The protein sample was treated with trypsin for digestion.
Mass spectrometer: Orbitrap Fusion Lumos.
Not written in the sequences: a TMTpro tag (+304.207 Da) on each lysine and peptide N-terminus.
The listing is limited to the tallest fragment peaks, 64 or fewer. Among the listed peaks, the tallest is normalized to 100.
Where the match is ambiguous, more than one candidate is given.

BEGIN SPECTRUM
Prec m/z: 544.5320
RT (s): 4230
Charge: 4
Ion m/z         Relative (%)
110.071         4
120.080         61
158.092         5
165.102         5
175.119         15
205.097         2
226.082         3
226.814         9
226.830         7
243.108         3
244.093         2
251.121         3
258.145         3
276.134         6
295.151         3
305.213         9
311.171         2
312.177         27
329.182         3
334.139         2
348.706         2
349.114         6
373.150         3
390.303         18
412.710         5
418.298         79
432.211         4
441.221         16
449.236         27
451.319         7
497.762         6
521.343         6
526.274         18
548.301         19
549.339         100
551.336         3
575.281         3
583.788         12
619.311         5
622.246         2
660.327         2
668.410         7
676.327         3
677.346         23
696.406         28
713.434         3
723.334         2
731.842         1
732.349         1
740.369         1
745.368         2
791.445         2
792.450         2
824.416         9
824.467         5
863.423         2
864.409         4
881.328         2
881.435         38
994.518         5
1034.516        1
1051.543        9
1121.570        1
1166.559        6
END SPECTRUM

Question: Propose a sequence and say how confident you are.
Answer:
  IMFQNAN[Deamidated]GLGFEVHHR - secure

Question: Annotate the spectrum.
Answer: imm(H) (110.07); imm(F) (120.08); y1-NH3 (158.09); y1 (175.12); internal GF (205.10); internal QN (243.11); internal AN[Deamidated]G (244.09); internal FQ (276.13); y2-NH3 (295.15); cleaved tag (305.21); y2 (312.18); internal GFE (334.14); a1 (390.30); y6++ (412.71); b1 (418.30); y3-NH3 (432.21); y7++ (441.22); y3 (449.24); y8++ (497.76); a2 (521.34); y9++ (526.27); y4 (548.30); b2 (549.34); y10++ (583.79); y11++ (619.31); y5-NH3 (660.33); a3 (668.41); y12++ (676.33); y5 (677.35); b3 (696.41); y13-NH3++ (731.84); y13-NH3++ 13C (732.35); y6 (824.42); b4 (824.47); y7-H2O (863.42); y7-NH3 (864.41); y7 (881.44); y8 (994.52); y9-NH3 (1034.52); y9 (1051.54); y10 (1166.56)

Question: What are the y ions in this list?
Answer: y1, y2, y3, y4, y5, y6, y7, y8, y9, y10, y11 and y12.